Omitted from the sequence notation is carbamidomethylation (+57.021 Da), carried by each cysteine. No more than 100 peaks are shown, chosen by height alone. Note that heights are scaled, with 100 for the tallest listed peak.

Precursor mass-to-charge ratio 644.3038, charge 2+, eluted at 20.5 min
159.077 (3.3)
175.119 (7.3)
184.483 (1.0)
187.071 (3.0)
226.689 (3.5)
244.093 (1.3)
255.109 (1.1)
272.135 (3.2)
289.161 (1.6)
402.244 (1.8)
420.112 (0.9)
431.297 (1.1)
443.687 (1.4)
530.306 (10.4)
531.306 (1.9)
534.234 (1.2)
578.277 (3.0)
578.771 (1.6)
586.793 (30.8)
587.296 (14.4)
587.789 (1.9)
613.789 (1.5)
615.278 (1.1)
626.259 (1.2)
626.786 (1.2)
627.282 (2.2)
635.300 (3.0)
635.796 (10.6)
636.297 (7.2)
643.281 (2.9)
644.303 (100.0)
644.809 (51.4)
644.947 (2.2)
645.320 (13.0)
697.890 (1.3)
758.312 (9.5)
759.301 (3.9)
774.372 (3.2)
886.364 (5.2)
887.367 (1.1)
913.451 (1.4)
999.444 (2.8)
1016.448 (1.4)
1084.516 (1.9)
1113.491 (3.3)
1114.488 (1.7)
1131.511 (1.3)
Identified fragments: precursor++ = 644.303, precursor++ isotope = 644.809, y10++ = 586.793, y10++ isotope = 587.296, precursor-NH3++ = 635.796, y4 = 530.306, b7 = 758.312, y1 = 175.119, precursor-NH3++ isotope = 636.297, b8 = 886.364, a2 = 159.077, b10 = 1113.491, y6 = 774.372, y2-NH3 = 272.135, b2 = 187.071, y10-NH3++ = 578.277, precursor-H2O++ = 635.300, b9 = 999.444, y4 isotope = 531.306, y9-NH3 = 1084.516, y3 = 402.244, b10 isotope = 1114.488, y2 = 289.161, y7-NH3 = 913.451, b8++ = 443.687, b3 = 244.093, b6-NH3 = 626.259, b8 isotope = 887.367
Putative peptide: DAGNREDQINR
Reliability: 99%
Mods: none
Precursor error: -2.6 ppm
Explained intensity: 87%
Backbone bonds with an ion: 8 of 10
Protein: Large ribosomal subunit protein uL30 (RPL7, P18124)
Residues: 232-242
Peptide ends: one end was not made by the enzyme
Residues whose order the peaks leave open: N4-R5, E6-D7

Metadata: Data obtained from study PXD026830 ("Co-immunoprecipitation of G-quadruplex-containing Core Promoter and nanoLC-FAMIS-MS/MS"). Source species: Homo sapiens. Conditions of this sample: strain: HEK293T; material: nuclear extract; extract: pull-down with biotinylated G4-containing core promoter DNA; treatment: vehicle (DMSO). The protein sample was treated with trypsin for digestion. The mass spectrometer used was Orbitrap Exploris 480, with HCD as the fragmentation method.